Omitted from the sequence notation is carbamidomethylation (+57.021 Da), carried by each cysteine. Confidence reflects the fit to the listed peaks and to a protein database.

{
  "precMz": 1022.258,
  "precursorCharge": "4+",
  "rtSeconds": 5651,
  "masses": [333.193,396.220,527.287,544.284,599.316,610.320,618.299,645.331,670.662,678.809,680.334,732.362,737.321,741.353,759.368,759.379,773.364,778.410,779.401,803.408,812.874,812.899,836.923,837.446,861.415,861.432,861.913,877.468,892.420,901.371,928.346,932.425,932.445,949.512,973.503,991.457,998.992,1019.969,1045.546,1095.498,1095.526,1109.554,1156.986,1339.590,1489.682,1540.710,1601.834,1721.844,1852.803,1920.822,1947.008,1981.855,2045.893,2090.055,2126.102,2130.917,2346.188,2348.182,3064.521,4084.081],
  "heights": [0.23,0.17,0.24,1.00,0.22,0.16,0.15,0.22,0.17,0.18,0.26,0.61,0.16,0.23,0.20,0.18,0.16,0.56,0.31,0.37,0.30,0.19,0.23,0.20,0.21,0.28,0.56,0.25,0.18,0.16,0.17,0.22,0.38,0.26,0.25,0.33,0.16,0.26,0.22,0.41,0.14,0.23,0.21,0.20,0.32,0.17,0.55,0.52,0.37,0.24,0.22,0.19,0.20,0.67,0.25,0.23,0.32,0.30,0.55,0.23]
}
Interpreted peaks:
680.334,y6
779.401,y7
949.512,y9
1601.834,y15
836.923,y16++
973.503,y19++
2090.055,y21
1045.546,y21++
1109.554,y22++
2346.188,y23
599.316,b5
1540.710,b13
861.432,y8-NH3
877.468,y17-H2O++
Peptide candidates:
1. WTTPIMYDGYVNVTVQQGSSSVAPEAIQNAVVNYAQGK 90%
Mods: none; Formula: C181H277N47O59S; Calculated monoisotopic mass: 4084.9840 Da; Protein match: Baseplate protein J-like barrel domain-containing protein (A0A6M4B7M4); Position in protein: 305-342; Order not fixed by the main ion series: W1-I5, M6-V13, T14-V15, G18-S19, S20-V22, P24-N29, A30-V31, N33-K38

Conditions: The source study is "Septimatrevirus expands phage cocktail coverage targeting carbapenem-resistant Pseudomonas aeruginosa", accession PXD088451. Septimatrevirus and Pbunavirus phages were isolated and characterized for host range against carbapenem-resistant Pseudomonas aeruginosa, cytotoxicity and cocktail stability. Proteomics was used to characterize a purified phage preparation (virion proteins); a single run is deposited. Proteins extracted in SDT buffer at 95°C, FASP digestion with trypsin, peptides extracted with formic acid/acetonitrile into PEG-preloaded vials; nanoLC (RSLC, 2-column, 108 min) DDA on timsTOF HT. Digestion protease: trypsin. The instrument was timsTOF HT.